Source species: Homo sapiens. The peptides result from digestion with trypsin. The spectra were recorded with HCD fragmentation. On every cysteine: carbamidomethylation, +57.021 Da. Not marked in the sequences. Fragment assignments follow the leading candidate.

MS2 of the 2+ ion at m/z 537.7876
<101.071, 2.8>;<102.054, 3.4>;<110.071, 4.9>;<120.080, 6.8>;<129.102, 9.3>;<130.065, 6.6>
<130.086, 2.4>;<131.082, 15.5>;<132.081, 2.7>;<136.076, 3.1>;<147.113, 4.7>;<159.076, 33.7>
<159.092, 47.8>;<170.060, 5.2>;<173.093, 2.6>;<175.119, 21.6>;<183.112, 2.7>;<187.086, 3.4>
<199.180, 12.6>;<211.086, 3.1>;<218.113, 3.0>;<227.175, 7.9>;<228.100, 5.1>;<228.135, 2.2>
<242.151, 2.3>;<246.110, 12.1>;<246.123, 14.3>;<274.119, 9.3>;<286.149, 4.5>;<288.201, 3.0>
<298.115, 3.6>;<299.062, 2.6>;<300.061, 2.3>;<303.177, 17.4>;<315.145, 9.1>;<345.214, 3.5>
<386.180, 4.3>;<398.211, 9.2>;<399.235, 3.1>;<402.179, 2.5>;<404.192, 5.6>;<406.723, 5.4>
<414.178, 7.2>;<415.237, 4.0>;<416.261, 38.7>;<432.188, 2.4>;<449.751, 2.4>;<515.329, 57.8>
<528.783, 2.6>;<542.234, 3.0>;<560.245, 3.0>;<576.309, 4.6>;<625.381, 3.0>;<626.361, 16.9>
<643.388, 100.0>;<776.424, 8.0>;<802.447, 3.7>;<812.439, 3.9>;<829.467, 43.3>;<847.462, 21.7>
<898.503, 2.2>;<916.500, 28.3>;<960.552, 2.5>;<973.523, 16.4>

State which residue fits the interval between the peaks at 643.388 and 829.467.
Measured gap 186.079 versus residue mass 186.079: a match to tryptophan (W).

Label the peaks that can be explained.
643.388 is y5, 515.329 is y4, 159.092 is Imm-W, 829.467 is y6, 416.261 is y3, 159.076 is b2, 916.500 is y7, 175.119 is y1, 303.177 is y2, 626.361 is y5-NH3, 973.523 is y8, 131.082 is a2, 246.123 is int(SW-CO), 246.110 is b3, 274.119 is int(SW), 315.145 is int(WQ), 414.178 is b4-H2O, 404.192 is a4, 406.723 is y6-NH3(2+), 228.100 is b3-H2O, 286.149 is y2-NH3, 415.237 is y6(2+), 812.439 is y6-NH3, 399.235 is y3-NH3, 560.245 is b5, 542.234 is b5-H2O, 218.113 is a3, 101.071 is Imm-Q, 528.783 is p-H2O(2+), 402.179 is int(SWQ), 449.751 is y7-H2O(2+), 432.188 is b4, 242.151 is int(LQ), 228.135 is int(QV)

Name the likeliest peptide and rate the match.
1. TGSWQVLQR [99%]

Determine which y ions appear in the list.
y1, y2, y3, y4, y5, y6, y7 and y8.

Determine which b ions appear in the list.
b2, b3, b4 and b5.

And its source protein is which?
Immunoglobulin superfamily member 2 (CD101, Q93033), residues 387 to 395.